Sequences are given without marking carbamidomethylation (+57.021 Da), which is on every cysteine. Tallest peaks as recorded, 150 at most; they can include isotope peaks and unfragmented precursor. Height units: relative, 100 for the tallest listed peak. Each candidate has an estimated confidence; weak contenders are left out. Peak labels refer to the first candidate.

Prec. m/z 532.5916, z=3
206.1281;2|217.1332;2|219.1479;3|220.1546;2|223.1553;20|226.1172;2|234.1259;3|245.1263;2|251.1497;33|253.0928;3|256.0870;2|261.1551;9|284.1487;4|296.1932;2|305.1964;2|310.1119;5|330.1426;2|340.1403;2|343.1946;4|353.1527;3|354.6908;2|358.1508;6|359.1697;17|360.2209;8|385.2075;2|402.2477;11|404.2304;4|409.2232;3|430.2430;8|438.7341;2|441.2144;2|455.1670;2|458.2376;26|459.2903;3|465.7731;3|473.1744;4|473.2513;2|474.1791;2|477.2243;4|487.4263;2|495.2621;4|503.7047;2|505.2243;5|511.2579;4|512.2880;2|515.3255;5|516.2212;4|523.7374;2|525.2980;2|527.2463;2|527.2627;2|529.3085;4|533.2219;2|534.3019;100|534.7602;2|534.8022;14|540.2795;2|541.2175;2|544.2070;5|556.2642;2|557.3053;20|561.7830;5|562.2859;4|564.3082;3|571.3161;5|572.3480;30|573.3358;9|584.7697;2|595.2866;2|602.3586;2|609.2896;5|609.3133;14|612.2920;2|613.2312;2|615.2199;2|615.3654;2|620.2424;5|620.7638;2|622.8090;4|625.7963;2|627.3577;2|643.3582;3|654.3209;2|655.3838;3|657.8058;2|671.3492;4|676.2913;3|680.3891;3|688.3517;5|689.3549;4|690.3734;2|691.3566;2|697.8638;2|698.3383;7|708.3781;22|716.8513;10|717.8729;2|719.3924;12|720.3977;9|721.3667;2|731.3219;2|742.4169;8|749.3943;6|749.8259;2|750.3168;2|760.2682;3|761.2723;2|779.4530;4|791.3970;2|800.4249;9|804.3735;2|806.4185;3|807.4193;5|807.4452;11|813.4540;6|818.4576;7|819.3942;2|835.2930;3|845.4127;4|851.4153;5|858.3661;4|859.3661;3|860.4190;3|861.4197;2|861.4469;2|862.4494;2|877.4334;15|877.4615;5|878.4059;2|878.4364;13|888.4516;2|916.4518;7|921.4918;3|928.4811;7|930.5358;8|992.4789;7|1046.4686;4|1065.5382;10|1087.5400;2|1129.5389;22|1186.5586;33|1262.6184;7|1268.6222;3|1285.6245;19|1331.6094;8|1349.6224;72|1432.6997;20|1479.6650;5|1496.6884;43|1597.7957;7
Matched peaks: 402.2477 (y3), 515.3255 (y4), 572.3480 (y5), 719.3924 (y6), 806.4185 (y7), 877.4615 (y8), 992.4789 (y9), 1129.5389 (y10), 1186.5586 (y11), 1349.6224 (y12), 1496.6884 (y13), 541.2175 (b10^2), 655.3838 (y6-CH4SO), 742.4169 (y7-CH4SO), 813.4540 (y8-CH4SO), 860.4190 (y8-NH3), 928.4811 (y9-CH4SO), 1065.5382 (y10-CH4SO), 556.2642 (y10-H2O^2), 584.7697 (y11-H2O^2), 1285.6245 (y12-CH4SO), 1331.6094 (y12-H2O), 1432.6997 (y13-CH4SO), 1479.6650 (y13-NH3), 503.7047 (b9-H2O^2), 219.1479 (a2), 511.2579 (p-CH4SO^3), 310.1119 (internal GHD), 358.1508 (internal YGH), 473.1744 (internal YGHD), 474.1791 (internal YGHD iso1), 720.3977 (y6 iso1), 861.4197 (y8-NH3 iso1)
Best candidate: VFYGHDASM[Oxidation]GLNLR, probability 99%
Error: -2.0 ppm | Explained intensity: 36% | From protein: Zinc-dependent endopolyphosphatase (PPN2, P40152) | Position in protein: 273-286 | Organism: Saccharomyces cerevisiae | Measured neutral mass: 1594.753 Da

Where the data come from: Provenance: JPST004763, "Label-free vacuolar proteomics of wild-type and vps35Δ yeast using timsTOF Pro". organism=Saccharomyces cerevisiae. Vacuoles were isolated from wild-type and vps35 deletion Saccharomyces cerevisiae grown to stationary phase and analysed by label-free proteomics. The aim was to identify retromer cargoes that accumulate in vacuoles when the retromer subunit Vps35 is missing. Digest: trypsin. Data acquired on timsTOF Pro.